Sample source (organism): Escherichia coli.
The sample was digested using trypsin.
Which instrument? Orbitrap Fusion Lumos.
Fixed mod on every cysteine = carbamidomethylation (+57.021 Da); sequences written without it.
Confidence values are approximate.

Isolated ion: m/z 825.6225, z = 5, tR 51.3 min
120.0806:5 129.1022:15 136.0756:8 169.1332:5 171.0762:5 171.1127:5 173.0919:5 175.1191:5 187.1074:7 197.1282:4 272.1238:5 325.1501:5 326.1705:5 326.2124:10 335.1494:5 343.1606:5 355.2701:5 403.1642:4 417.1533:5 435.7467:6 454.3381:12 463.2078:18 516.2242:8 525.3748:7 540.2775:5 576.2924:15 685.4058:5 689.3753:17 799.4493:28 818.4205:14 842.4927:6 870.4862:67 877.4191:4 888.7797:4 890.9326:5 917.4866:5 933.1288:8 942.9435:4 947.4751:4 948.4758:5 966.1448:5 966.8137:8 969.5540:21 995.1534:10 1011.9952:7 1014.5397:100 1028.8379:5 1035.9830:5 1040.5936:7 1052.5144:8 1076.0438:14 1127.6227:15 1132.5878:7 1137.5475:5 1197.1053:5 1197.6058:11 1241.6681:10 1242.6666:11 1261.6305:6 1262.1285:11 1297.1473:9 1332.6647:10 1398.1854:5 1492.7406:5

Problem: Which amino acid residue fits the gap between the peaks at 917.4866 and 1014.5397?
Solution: Observed 97.0531, residue mass 97.0528, matched to proline (P).

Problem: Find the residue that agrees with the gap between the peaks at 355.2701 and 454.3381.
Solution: The spacing of 99.0680 matches valine (V), whose residue mass is 99.0684.

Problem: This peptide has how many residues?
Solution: Number of residues: 37.

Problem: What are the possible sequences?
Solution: {"KIIVACGGAVATSTMAAEEIKELCQNHNIPVELIQCR": 0.99}

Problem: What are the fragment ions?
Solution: 1014.5397 y8, 870.4862 b9, 799.4493 b8, 969.5540 b10, 463.2078 y3, 689.3753 y5, 1127.6227 y9, 576.2924 y4, 1076.0438 y17²⁺, 818.4205 y6, 454.3381 b4, 1242.6666 y10 M+1, 1197.6058 y19²⁺ M+1, 1262.1285 y20²⁺ M+1, 1332.6647 y22²⁺, 1241.6681 y10, 995.1534 y25³⁺, 1297.1473 y21²⁺, 516.2242 LCQN internal, 1052.5144 y27³⁺, 525.3748 b5, 1011.9952 y16²⁺, 1132.5878 y18²⁺, 1040.5936 b11, 842.4927 a9, 435.7467 b9²⁺, 1261.6305 y20²⁺, 175.1191 y1, 335.1494 y2, 272.1238 AAE internal, 917.4866 y7, 1197.1053 y19²⁺, 1028.8379 y26³⁺, 966.1448 y24³⁺, 355.2701 b3, 1398.1854 y23²⁺, 171.1127 VA internal, 326.1705 PVE internal, 173.0919 AT internal, 169.1332 b3-H2O²⁺, 890.9326 y14²⁺, 685.4058 b6, 403.1642 ELC internal, 888.7797 y22³⁺, 947.4751 y15²⁺, 197.1282 PV internal

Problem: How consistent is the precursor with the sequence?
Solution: Error +1.8 ppm vs. calculated m/z 825.6210.

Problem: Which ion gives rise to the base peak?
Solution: The peak at m/z 1014.5397 belongs to y8, i.e. the last 8 residues (PVELIQCR), charge 1+.

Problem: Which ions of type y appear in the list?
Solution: y1, y2, y3, y4, y5, y6, y7, y8, y9, y10, y14, y15, y16, y17, y18, y19, y20, y21, y22, y23, y24, y25, y26 and y27.